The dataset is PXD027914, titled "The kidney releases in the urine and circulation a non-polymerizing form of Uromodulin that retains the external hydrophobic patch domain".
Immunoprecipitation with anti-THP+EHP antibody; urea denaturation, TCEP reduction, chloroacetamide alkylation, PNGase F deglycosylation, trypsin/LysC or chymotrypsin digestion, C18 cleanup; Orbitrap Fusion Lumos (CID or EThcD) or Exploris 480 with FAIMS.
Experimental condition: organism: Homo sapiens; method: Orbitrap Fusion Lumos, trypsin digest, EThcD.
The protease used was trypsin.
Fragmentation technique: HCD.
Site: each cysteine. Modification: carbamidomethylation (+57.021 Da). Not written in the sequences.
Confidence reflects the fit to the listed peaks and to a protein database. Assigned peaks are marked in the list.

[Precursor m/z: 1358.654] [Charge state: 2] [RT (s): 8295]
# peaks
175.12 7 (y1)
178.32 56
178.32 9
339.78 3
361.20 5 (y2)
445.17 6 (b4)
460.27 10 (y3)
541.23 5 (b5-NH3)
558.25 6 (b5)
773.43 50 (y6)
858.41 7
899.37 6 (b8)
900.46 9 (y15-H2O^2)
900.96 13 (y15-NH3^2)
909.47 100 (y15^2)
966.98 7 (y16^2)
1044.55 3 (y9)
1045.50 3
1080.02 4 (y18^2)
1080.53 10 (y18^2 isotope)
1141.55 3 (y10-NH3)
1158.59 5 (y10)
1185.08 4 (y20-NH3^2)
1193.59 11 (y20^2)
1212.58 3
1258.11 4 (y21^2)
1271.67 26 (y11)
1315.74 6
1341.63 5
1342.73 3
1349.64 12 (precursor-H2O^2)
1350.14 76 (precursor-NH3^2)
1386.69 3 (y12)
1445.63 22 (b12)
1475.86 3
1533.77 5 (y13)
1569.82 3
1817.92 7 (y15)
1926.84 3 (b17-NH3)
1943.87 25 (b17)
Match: NSENLPEDQRFDLNVGDIAEVWR - 0.99
Formula: C117H178N34O41 | Monoisotopic mass: 2715.2889 Da | Explained intensity: 81% | Cleavages seen: 15 of 22 | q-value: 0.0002 | Precursor neutral mass: 2715.293 Da